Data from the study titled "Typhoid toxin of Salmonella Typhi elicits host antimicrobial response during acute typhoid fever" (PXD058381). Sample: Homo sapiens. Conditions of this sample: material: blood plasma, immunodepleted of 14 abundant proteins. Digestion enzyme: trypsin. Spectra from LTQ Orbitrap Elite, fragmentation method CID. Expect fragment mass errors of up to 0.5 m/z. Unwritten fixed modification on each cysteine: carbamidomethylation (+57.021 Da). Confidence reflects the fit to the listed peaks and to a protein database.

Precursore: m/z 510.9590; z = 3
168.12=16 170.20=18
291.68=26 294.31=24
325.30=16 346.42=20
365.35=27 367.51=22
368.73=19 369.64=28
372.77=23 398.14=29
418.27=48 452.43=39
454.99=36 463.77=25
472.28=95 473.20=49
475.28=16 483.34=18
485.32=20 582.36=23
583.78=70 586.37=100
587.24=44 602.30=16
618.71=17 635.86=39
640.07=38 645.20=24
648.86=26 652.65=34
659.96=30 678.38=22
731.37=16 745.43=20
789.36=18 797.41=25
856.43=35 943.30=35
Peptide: not identified
Precursor neutral mass: 1529.855 Da